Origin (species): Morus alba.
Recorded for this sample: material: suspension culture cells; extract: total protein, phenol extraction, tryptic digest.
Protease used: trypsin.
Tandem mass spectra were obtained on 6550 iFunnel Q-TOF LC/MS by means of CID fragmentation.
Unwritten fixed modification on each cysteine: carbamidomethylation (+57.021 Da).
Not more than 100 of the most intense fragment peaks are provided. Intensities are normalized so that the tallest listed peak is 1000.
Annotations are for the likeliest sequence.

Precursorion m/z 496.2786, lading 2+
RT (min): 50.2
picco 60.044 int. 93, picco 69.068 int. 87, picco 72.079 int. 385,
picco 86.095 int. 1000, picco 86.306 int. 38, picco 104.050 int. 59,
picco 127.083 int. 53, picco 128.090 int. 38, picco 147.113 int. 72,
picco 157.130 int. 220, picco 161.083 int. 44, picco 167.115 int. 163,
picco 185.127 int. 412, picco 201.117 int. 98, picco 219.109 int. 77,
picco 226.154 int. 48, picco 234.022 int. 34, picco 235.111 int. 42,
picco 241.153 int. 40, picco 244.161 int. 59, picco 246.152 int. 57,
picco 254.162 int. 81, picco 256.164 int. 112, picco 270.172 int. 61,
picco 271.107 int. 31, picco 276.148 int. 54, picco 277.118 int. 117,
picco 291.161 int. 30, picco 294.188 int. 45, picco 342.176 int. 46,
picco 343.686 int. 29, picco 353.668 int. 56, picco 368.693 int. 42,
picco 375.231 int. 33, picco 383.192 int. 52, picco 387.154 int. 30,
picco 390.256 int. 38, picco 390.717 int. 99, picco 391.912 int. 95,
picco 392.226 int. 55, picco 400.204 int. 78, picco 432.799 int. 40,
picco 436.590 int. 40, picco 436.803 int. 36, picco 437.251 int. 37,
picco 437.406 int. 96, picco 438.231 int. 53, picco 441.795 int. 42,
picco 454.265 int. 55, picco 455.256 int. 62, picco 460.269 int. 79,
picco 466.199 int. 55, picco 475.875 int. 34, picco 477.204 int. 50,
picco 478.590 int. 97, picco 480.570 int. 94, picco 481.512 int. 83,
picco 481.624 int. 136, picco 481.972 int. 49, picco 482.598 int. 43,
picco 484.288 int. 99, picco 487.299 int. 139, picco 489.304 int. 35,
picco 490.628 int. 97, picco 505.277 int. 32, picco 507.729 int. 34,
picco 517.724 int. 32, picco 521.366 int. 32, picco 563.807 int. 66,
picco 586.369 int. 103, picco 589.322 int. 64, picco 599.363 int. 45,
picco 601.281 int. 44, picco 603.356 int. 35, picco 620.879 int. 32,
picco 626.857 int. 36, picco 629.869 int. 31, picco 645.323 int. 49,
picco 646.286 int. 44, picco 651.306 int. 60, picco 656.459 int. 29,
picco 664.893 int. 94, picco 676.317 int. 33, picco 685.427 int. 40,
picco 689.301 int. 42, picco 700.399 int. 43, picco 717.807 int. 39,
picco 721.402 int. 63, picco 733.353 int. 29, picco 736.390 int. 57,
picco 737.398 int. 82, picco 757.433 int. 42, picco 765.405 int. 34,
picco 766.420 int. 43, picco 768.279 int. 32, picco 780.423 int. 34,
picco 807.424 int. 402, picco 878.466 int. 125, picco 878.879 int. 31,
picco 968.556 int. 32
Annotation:
86.095  Imm-L/I
147.113  y1
167.115  b2-H2O
185.127  b2
256.164  b3
368.693  y6²⁺
460.269  y4
589.322  y5
736.390  y6
807.424  y7
878.466  y8
Leading candidate: IAAFEAEIK (almost certain)
Modified residues: none; Elemental formula: C46H74N10O14; Theoretical neutral mass: 990.5386 Da; Error: +4.1 ppm; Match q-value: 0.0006; Neutral mass: 990.543 Da